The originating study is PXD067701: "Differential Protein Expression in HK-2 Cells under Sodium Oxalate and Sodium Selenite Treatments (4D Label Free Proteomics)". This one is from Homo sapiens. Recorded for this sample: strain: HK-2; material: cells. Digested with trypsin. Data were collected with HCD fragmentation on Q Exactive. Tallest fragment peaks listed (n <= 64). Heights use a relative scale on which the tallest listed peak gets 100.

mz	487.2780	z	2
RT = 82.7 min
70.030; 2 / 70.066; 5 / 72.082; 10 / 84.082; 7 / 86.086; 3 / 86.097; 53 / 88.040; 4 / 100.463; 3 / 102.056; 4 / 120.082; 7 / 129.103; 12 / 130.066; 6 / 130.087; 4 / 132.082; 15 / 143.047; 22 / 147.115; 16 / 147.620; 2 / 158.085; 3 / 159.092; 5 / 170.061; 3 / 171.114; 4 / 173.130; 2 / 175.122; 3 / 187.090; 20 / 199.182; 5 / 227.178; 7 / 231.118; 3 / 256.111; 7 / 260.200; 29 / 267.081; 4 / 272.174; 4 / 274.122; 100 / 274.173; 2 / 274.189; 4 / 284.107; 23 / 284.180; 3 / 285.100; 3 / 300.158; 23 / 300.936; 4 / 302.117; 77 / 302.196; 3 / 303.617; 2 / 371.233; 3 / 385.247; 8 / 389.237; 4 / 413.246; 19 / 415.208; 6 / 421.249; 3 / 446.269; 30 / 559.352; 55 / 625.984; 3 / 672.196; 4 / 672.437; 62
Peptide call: DWILGEIK
Match confidence: very strong
Competing matches: none
Elemental formula: C46H72N10O13
Calculated monoisotopic mass: 972.5280 Da
Backbone bonds with an ion: 5 of 7
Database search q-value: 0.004
Specificity: one end was not made by the enzyme
Peak annotations:
* 84.08 = Imm-K-NH3
* 86.10 = Imm-L/I
* 88.04 = a1+
* 102.06 = Imm-E
* 129.10 = y1-H2O+
* 130.09 = y1-NH3+
* 147.12 = y1+
* 159.09 = Imm-W
* 171.11 = internal-LG
* 199.18 = internal-IL-CO
* 227.18 = internal-IL
* 260.20 = y2+
* 274.12 = a2+
* 284.11 = b2-H2O+
* 300.16 = internal-LGE
* 302.12 = b2+
* 371.23 = y3-H2O+
* 413.25 = internal-ILGE
* 421.25 = y7-NH3++
* 446.27 = y4+
* 559.35 = y5+
* 672.44 = y6+